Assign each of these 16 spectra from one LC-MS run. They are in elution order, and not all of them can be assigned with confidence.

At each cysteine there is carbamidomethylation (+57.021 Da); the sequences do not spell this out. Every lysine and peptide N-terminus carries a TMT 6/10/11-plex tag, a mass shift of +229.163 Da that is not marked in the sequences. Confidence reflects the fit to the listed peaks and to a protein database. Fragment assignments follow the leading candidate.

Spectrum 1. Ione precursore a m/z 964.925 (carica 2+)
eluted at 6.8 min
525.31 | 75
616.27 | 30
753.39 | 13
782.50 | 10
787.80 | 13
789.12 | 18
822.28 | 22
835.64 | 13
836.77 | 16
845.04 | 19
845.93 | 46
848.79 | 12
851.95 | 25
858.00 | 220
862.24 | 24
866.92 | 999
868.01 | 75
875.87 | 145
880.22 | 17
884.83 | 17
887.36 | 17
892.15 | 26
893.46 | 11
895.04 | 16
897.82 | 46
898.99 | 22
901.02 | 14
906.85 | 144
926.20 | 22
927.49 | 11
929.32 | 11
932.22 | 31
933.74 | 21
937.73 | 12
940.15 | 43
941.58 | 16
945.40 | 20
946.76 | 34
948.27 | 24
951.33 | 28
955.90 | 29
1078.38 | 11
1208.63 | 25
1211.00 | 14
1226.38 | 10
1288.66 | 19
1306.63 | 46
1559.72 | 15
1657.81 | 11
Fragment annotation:
- 525.31: y4
- 616.27: b4
- 782.50: y7-H3PO4
- 862.24: y7-H2O
- 1078.38: y9-H3PO4
- 822.28: b6-H3PO4
- 951.33: b7-H3PO4
- 1306.63: b10-H3PO4
- 1559.72: b12-H3PO4
- 955.90: parent-H2O^2
Interpretation: LSGEHS(ph)ESST(ph)PRPR, probability 45%; LSGEHS(ph)ES(ph)STPRPR, probability 10%; LSGEHSES(ph)ST(ph)PRPR, probability 10%; LSGEHS(ph)ESS(ph)TPRPR, probability 10%
Positional isomers that this scan does not fully resolve.

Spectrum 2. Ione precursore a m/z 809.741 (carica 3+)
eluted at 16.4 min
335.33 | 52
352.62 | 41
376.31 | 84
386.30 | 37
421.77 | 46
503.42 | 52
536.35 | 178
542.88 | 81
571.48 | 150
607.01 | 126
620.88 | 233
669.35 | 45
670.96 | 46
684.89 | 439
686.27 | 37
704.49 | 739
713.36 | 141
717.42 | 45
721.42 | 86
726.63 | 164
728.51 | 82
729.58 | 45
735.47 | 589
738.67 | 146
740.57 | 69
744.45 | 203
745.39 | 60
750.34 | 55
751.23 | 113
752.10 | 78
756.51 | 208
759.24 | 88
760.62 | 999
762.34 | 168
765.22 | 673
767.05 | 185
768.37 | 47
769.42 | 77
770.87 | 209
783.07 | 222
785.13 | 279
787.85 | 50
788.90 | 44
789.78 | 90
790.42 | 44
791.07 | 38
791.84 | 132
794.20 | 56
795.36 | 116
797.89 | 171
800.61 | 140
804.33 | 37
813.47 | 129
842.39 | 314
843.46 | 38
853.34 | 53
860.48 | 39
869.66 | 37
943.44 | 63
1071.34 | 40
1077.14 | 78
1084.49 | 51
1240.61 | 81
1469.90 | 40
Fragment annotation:
- 376.31: y1
- 536.35: y2
- 704.49: y4
- 386.30: b1
- 669.35: b4
- 335.33: b4^2
- 768.37: b5
- 869.66: b6
- 1084.49: b8
- 542.88: b8^2
- 571.48: b9^2
- 1240.61: b10
- 620.88: b10^2
- 684.89: b11^2
- 1469.90: b12
- 735.47: b12^2
- 860.48: y6-H3PO4
- 726.63: b12-H2O^2
- 813.47: b14-H3PO4^2
- 740.57: a5
- 770.87: y12-H2O^2 or b13-NH3^2
Interpretation: RGPEVTSQGVQTSS(ph)PACK, probability 90%; RGPEVTSQGVQTS(ph)SPACK, probability 5%
Positional isomers that this scan does not fully resolve.

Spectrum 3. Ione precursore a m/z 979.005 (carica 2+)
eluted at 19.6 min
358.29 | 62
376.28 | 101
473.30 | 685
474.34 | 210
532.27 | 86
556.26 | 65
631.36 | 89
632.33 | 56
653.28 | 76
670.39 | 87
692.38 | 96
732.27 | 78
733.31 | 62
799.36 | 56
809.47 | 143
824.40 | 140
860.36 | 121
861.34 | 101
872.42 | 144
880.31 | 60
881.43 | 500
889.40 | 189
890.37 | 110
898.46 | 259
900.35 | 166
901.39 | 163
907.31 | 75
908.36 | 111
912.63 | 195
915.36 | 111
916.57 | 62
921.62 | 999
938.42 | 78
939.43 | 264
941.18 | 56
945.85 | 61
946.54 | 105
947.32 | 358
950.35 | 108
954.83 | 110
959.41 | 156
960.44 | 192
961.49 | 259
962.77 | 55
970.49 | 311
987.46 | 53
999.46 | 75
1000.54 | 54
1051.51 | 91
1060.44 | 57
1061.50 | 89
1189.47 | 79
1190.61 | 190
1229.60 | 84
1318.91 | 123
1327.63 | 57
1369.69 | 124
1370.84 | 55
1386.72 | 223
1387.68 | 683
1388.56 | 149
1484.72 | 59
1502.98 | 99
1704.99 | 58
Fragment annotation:
- 376.28: y1
- 473.30: y2
- 532.27: b3
- 631.36: b4
- 732.27: b5
- 860.36: b6
- 959.41: b7
- 1060.44: b8
- 1189.47: b9
- 1484.72: b11
- 670.39: y4-H3PO4
- 799.36: y5-H3PO4
- 880.31: y5-NH3
- 900.35: y6-H3PO4
- 999.46: y7-H3PO4
- 1327.63: y10-H3PO4
- 1386.72: b11-H3PO4
- 474.34: y2 iso1
- 1000.54: y7-H3PO4 iso1
Interpretation: QSSVTQVTEQS(ph)PK, probability 99%

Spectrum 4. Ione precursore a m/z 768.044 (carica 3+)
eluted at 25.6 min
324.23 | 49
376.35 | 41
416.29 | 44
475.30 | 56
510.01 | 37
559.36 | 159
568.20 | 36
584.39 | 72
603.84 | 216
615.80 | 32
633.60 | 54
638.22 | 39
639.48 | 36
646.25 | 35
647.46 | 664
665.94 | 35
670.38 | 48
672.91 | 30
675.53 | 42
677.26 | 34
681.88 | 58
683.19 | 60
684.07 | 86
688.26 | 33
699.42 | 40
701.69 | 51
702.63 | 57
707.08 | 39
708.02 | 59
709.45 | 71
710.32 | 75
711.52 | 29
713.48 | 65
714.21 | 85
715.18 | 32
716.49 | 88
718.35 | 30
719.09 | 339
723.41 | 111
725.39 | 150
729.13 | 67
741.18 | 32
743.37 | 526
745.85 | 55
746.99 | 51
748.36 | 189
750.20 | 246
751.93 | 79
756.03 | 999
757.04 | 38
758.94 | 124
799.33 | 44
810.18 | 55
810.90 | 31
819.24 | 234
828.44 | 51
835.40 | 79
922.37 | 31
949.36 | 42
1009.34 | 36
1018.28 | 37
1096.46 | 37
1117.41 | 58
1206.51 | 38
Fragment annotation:
- 376.35: y1
- 748.36: y5
- 835.40: y6
- 922.37: y7
- 1009.34: y8
- 1096.46: y9
- 584.39: y10^2
- 677.26: y12^2
- 416.29: b2
- 949.36: b7
- 1206.51: b10
- 603.84: b10^2
- 559.36: b9-H2O^2
- 725.39: b13-H2O^2
- 819.24: b15-H2O^2
- 647.46: y4 or b11^2
Interpretation: DAPTS(ph)PASVASSSSTPSSK, probability 85%; DAPT(ph)SPASVASSSSTPSSK, probability 15%
Positional isomers that this scan does not fully resolve.

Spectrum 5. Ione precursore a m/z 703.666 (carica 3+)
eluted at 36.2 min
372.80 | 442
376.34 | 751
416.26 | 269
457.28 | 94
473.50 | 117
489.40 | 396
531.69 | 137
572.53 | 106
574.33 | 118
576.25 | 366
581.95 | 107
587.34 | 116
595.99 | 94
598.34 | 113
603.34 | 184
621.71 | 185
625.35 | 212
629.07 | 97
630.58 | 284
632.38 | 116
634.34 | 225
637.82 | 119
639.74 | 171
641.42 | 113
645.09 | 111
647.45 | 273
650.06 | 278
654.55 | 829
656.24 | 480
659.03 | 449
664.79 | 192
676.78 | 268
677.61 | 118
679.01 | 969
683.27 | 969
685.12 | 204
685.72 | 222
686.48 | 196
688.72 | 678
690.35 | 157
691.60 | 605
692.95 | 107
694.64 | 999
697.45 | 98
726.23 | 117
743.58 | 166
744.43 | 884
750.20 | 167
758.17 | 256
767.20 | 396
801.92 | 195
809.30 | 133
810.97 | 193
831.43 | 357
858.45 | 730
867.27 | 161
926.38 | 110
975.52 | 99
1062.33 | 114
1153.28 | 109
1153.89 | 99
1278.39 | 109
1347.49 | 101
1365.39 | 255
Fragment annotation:
- 376.34: y1
- 489.40: y2
- 576.25: y3
- 647.45: y4
- 744.43: y5
- 372.80: y5^2
- 831.43: y6
- 416.26: y6^2
- 1062.33: b8
- 531.69: b8^2
- 1278.39: b10
- 639.74: b10^2
- 1365.39: b11
- 683.27: b11^2
- 767.20: b13^2
- 810.97: b14^2
- 867.27: b15^2
- 1347.49: b11-H2O
- 634.34: b11-H3PO4^2
- 801.92: b14-H2O^2
- 858.45: b15-H2O^2
Interpretation: STSMDS(ph)GSSESPASLK, probability 35%; STS(ph)MDSGSSESPASLK, probability 25%; STSMDSGS(ph)SESPASLK, probability 15%; ST(ph)SMDSGSSESPASLK, probability 15%
Positional isomers that this scan does not fully resolve.

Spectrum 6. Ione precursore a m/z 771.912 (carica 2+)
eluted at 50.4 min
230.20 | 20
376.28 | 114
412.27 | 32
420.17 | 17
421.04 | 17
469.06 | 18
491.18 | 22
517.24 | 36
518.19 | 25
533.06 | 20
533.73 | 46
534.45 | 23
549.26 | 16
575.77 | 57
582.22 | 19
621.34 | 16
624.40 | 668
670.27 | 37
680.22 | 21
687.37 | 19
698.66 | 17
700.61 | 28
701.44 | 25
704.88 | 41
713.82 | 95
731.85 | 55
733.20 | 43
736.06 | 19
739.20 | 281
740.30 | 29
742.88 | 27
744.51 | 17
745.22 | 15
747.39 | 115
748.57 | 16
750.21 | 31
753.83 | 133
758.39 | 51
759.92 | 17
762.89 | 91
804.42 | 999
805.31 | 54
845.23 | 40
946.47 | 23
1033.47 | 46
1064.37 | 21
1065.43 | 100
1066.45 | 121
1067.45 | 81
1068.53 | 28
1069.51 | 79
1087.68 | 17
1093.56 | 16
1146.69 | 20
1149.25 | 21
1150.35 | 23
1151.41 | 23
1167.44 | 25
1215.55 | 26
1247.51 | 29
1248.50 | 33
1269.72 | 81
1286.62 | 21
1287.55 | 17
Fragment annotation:
- 376.28: y1
- 491.18: y2
- 758.39: y5
- 946.47: y7
- 1033.47: y8
- 517.24: y8^2
- 1146.69: y9
- 1167.44: b9
- 412.27: b2-H3PO4
- 680.22: b4-H2O
- 687.37: b5-H3PO4
- 1069.51: b9-H3PO4
- 670.27: a4
- 762.89: parent-H2O^2
Interpretation: S(ph)ISTSGPLDK, probability 90%

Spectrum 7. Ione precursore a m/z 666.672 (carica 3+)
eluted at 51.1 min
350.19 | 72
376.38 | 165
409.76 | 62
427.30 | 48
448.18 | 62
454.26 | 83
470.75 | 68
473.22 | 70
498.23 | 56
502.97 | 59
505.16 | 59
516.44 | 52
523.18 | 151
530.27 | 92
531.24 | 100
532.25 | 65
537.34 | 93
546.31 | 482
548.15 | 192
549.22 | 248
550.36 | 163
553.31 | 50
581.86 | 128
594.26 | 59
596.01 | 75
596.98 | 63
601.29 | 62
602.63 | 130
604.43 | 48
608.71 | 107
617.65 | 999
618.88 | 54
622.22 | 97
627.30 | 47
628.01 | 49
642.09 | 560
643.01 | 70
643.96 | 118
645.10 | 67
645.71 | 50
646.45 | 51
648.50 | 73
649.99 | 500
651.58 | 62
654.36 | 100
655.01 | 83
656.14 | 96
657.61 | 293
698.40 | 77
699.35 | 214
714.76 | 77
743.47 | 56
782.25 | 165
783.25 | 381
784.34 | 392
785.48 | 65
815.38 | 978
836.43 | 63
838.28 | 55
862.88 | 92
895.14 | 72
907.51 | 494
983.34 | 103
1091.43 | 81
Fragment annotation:
- 376.38: y1
- 523.18: y2
- 838.28: y5
- 1091.43: y8
- 546.31: y8^2
- 581.86: y9^2
- 622.22: b3
- 836.43: b5
- 907.51: b6
- 537.34: y8-H2O^2
- 454.26: b7-H3PO4^2 or b6^2
Interpretation: S(ph)PQTLAPVGEDAM(ox)K, probability 80%; SPQT(ph)LAPVGEDAM(ox)K, probability 15%
Positional isomers that this scan does not fully resolve.

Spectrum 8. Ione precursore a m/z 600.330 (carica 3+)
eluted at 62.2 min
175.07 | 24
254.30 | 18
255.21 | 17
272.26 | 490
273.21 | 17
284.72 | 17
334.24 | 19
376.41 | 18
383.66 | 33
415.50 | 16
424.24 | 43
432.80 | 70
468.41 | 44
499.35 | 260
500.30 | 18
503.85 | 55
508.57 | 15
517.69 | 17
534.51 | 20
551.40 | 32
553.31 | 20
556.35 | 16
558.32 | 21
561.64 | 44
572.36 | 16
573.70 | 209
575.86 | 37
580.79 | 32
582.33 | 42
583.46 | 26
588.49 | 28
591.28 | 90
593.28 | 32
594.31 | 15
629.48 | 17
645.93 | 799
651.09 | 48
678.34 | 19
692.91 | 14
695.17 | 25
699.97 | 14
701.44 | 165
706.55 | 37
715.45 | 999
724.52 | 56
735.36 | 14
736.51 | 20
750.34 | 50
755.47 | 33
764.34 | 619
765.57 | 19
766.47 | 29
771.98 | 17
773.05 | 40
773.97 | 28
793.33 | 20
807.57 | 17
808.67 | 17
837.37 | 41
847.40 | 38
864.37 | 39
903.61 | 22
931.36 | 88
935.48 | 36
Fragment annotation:
- 175.07: y1
- 272.26: y2
- 503.85: y9^2
- 764.34: b12^2
- 750.34: y6-NH3
- 499.35: b3-H3PO4
- 766.47: b6-H3PO4
- 837.37: b7-H3PO4
- 651.09: b11-H3PO4^2
- 715.45: b12-H3PO4^2
- 500.30: b3-H3PO4 iso1
Interpretation: SLS(ph)PVAAPPLREPR, probability 95%

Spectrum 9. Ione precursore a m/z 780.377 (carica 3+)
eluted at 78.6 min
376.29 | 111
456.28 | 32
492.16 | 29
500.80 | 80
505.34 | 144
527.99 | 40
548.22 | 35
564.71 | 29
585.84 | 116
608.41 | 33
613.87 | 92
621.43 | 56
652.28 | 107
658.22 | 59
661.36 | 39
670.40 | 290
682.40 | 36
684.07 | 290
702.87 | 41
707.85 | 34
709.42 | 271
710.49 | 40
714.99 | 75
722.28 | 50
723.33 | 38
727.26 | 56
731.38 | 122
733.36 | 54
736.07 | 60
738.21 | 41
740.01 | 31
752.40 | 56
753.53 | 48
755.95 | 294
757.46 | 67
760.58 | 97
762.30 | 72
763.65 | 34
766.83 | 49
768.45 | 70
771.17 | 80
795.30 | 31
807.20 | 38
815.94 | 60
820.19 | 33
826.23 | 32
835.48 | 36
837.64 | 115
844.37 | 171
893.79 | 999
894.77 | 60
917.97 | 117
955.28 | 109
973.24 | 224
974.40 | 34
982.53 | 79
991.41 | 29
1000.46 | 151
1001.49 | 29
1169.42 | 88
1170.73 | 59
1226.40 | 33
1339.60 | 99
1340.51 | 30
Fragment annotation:
- 376.29: y1
- 505.34: y2
- 709.42: y4
- 837.64: y5
- 1000.46: y6
- 500.80: y6^2
- 1170.73: y8
- 684.07: y10^2
- 757.46: b5
- 973.24: b7
- 1169.42: b9
- 1226.40: b10
- 613.87: b10^2
- 1339.60: b11
- 815.94: b13^2
- 917.97: b15^2
- 955.28: b7-H2O
- 621.43: b11-H3PO4^2
- 702.87: b12-H3PO4^2
- 652.28: y3 or b4-H2O
- 670.40: b4 or b11^2
- 844.37: b6 or b14^2
- 710.49: y4 iso1
- 974.40: b7 iso1
- 1001.49: y6 iso1
- 1340.51: b11 iso1
Interpretation: SDS(ph)ASSEPVGIYQGFEK, probability 50%; SDSAS(ph)SEPVGIYQGFEK, probability 25%; S(ph)DSASSEPVGIYQGFEK, probability 20%
Positional isomers that this scan does not fully resolve.

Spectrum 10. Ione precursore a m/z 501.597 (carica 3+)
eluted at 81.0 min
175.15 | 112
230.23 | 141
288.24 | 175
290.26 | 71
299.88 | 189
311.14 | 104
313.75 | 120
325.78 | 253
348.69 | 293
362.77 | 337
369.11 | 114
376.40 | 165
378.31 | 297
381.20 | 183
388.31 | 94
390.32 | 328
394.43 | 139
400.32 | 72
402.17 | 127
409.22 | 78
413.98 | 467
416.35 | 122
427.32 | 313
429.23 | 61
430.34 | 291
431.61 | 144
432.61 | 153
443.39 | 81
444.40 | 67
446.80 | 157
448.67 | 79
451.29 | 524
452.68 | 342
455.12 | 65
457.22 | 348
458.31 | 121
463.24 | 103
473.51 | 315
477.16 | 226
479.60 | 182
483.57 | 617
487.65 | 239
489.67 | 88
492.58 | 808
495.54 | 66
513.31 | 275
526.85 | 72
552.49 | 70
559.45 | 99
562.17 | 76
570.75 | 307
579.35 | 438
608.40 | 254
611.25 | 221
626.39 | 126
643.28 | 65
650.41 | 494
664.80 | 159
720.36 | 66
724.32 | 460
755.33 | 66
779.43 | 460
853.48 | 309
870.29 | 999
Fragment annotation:
- 175.15: y1
- 288.24: y2
- 451.29: y3
- 579.35: y4
- 290.26: y4^2
- 650.41: y5
- 325.78: y5^2
- 779.43: y6
- 390.32: y6^2
- 446.80: y7^2
- 611.25: b3
- 724.32: b4
- 853.48: b5
- 427.32: b5^2
- 526.85: b7^2
- 608.40: b8^2
- 664.80: b9^2
- 400.32: b2-H3PO4
- 513.31: b3-H3PO4
- 626.39: b4-H3PO4
- 755.33: b5-H3PO4
- 378.31: b5-H3PO4^2
- 413.98: b6-H3PO4^2
- 559.45: b8-H3PO4^2
Interpretation: TS(ph)IIEAQYLR, probability 50%; T(ph)SIIEAQYLR, probability 50%
Positional isomers that this scan does not fully resolve.

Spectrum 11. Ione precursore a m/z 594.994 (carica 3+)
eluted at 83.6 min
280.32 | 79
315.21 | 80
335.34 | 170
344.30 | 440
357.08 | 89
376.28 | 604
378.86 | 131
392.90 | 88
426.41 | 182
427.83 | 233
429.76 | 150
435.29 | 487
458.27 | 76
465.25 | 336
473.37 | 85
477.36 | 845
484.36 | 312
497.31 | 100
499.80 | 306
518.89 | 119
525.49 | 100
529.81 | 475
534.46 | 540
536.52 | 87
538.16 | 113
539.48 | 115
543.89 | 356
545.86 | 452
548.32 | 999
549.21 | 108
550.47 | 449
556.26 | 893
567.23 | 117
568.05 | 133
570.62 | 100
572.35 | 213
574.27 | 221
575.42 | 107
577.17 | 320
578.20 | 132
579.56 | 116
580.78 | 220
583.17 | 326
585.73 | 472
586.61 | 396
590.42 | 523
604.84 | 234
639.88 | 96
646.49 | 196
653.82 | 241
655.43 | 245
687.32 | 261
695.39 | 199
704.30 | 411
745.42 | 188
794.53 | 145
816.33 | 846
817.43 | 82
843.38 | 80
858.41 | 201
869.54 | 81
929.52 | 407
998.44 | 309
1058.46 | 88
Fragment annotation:
- 376.28: y1
- 477.36: y2
- 590.42: y3
- 427.83: y5^2
- 484.36: y6^2
- 574.27: b3
- 816.33: b5
- 929.52: b6
- 465.25: b6^2
- 704.30: b10^2
- 378.86: y5-H3PO4^2
- 869.54: y6-H3PO4
- 435.29: y6-H3PO4^2
- 604.84: b9-H3PO4^2
- 655.43: b10-H3PO4^2
- 695.39: b10-H2O^2
- 344.30: y4^2 or b4^2
- 499.80: b7-H3PO4^2 or y7-H3PO4^2
- 556.26: b3-H2O or y8-H3PO4^2
- 653.82: b9^2 or y9-H2O^2
- 687.32: b4 or y4
- 575.42: b3 iso1
- 817.43: b5 iso1
Interpretation: QTDLELS(ph)PLTK, probability 99%

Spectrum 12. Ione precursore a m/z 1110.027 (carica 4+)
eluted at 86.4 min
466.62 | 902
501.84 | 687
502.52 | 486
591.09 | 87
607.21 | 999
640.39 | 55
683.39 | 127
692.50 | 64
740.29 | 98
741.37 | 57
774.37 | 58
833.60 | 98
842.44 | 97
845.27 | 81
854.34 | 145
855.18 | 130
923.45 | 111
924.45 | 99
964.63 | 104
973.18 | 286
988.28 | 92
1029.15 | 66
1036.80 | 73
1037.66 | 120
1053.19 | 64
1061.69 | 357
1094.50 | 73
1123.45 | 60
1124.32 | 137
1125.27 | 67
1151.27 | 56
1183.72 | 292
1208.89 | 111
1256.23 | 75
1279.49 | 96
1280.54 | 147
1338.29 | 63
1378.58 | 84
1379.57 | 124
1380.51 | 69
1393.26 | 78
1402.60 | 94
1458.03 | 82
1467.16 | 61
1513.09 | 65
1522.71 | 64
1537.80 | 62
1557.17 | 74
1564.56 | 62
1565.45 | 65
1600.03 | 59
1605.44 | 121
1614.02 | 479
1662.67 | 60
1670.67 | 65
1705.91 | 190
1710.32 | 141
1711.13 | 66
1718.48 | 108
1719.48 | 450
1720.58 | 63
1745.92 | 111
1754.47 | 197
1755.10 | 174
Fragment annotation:
- 466.62: y4^2
- 501.84: y5^2
- 607.21: y7^2
- 692.50: y9^2
- 833.60: y11^2
- 740.29: b4
- 854.34: b5
- 1123.45: b8
- 1279.49: b10
- 1378.58: b11
- 1718.48: b28^2
- 988.28: y14-H3PO4^2
- 923.45: a6 or y13-H3PO4^2
- 741.37: b4 iso1
Interpretation: YM(ox)AENPTAGVVQEEEEDNLEYDS(ph)DGNPIAPTKK, probability 90%

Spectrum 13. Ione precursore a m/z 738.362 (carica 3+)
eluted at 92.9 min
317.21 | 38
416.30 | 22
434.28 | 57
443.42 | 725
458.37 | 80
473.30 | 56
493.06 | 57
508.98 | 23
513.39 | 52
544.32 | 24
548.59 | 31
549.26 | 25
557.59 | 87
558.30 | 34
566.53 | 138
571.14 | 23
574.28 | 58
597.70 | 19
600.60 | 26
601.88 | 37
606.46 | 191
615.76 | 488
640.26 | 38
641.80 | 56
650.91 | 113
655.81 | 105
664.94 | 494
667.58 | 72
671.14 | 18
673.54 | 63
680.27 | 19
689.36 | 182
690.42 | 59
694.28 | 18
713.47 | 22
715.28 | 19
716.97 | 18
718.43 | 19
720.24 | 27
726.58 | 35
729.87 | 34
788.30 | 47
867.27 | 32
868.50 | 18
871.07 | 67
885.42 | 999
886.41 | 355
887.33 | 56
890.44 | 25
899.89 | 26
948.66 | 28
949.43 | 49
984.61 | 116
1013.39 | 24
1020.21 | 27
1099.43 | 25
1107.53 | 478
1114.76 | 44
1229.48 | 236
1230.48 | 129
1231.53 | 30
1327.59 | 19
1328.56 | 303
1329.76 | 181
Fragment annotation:
- 317.21: y3
- 416.30: y4
- 473.30: y5
- 574.28: y6
- 689.36: y7
- 788.30: y8
- 885.42: y9
- 443.42: y9^2
- 1099.43: y11
- 513.39: b3
- 715.28: b5
- 1013.39: b7
- 1229.48: b9
- 1328.56: b10
- 664.94: b10^2
- 713.47: b11^2
- 871.07: b14^2
- 434.28: y9-H2O^2
- 458.37: b7-H3PO4^2
- 566.53: b9-H3PO4^2
- 606.46: b9-H2O^2
- 655.81: b10-H2O^2
- 1327.59: b11-H3PO4
- 890.44: b15-H2O^2
- 615.76: b9^2 or b10-H3PO4^2
- 984.61: b17^2 or y10
- 690.42: y7 iso1
- 886.41: y9 iso1
- 1230.48: b9 iso1
Interpretation: GLLSDS(ph)MTDVPVDTGVAAR, probability 75%; GLLS(ph)DSMTDVPVDTGVAAR, probability 25%
Positional isomers that this scan does not fully resolve.

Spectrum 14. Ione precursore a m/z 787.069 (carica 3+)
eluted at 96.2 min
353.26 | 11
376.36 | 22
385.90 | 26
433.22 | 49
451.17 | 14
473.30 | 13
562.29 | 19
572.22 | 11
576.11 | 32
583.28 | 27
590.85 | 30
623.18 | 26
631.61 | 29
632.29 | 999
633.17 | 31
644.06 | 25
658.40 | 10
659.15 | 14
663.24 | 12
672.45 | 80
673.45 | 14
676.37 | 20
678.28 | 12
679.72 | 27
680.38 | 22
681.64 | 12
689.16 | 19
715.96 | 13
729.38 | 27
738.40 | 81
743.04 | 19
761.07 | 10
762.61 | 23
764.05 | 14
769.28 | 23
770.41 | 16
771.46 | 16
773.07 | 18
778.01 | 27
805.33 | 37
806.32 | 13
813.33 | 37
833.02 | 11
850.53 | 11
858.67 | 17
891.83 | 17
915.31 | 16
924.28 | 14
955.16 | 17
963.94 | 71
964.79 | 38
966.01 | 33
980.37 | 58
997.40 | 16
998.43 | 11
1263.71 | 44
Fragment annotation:
- 376.36: y1
- 433.22: y2
- 676.37: y4
- 805.33: y5
- 738.40: y10^2
- 778.01: b11^2
- 963.94: b14^2
- 576.11: y8-H3PO4^2
- 590.85: b9-H3PO4^2
- 672.45: b10-H3PO4^2
- 806.32: y5 iso1
Interpretation: QLGQDLLNS(ph)YIENEGK, probability 99%

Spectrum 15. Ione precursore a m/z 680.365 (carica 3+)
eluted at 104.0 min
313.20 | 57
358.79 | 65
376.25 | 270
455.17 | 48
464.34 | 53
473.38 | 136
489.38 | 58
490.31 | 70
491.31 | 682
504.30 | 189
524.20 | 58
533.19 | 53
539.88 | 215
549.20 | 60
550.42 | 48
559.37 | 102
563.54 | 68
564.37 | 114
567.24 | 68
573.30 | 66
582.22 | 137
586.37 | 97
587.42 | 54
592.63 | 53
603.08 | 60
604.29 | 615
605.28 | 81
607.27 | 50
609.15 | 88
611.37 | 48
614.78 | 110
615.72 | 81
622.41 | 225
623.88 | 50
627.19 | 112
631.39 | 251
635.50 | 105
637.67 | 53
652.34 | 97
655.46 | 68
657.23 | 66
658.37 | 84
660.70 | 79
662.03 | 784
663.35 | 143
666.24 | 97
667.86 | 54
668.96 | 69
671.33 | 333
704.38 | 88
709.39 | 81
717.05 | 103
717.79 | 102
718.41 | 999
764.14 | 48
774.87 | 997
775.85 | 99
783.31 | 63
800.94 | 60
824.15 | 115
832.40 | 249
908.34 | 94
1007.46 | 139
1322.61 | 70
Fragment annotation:
- 376.25: y1
- 491.31: y2
- 666.24: y10^2
- 709.39: b4
- 908.34: b6
- 1007.46: b7
- 504.30: b7^2
- 539.88: b8^2
- 1322.61: b10
- 662.03: b10^2
- 718.41: b11^2
- 774.87: b12^2
- 586.37: y3-H2O
- 611.37: b4-H3PO4
- 783.31: b13-H3PO4^2
- 604.29: y3 or b9^2
- 832.40: y5 or b13^2
Interpretation: LS(ph)AQAQVAEDILDK, probability 99%

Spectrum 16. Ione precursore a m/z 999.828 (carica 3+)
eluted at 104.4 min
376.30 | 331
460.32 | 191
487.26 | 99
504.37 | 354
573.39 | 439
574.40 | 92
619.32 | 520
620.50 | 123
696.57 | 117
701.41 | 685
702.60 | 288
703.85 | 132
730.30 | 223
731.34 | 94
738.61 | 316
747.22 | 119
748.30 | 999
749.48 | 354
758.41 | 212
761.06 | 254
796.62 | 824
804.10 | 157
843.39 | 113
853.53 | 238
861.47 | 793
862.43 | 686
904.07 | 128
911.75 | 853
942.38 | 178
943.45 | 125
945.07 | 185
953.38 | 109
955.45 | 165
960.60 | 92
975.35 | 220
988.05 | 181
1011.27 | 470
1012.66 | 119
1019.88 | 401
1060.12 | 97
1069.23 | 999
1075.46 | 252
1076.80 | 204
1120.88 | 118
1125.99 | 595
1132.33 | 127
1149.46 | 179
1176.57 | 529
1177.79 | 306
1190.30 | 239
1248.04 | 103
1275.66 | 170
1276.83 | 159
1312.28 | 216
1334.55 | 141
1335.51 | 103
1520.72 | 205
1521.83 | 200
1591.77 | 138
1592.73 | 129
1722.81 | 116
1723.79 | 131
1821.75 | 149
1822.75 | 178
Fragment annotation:
- 376.30: y1
- 504.37: y2
- 619.32: y3
- 748.30: y4
- 861.47: y5
- 960.60: y6
- 1075.46: y7
- 1176.57: y8
- 1275.66: y9
- 804.10: y12^2
- 945.07: y15^2
- 1120.88: y18^2
- 1149.46: y19^2
- 460.32: b2
- 573.39: b3
- 701.41: b4
- 758.41: b5
- 1334.55: b10
- 696.57: b11^2
- 1520.72: b12
- 761.06: b12^2
- 1591.77: b13
- 796.62: b13^2
- 1722.81: b14
- 1821.75: b15
- 911.75: b15^2
- 1069.23: b18^2
- 1125.99: b19^2
- 1190.30: b20^2
- 1248.04: b21^2
- 487.26: y2-NH3
- 843.39: y5-H2O
- 747.22: b13-H3PO4^2
- 1060.12: b18-H2O^2
- 1076.80: b19-H3PO4^2
- 1019.88: b17^2 or b18-H3PO4^2
- 574.40: b3 iso1
- 620.50: y3 iso1
- 702.60: b4 iso1
- 749.48: y4 iso1
- 1276.83: y9 iso1
- 1335.51: b10 iso1
- 1521.83: b12 iso1
- 1592.73: b13 iso1
- 1723.79: b14 iso1
- 1822.75: b15 iso1
Interpretation: MVIQGPSS(ph)PQGEAMVTDVLEDQK, probability 85%; MVIQGPS(ph)SPQGEAMVTDVLEDQK, probability 15%
Positional isomers that this scan does not fully resolve.

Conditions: The sample was sourced from Homo sapiens. Sample details: strain: HEK293T; material: cells; extract: phosphopeptide enrichment (Fe-NTA); fraction: 5. Enzymatic digestion was performed using trypsin. Run on Orbitrap Fusion Lumos, fragmented with CID. Expect fragment mass errors of up to 0.5 m/z.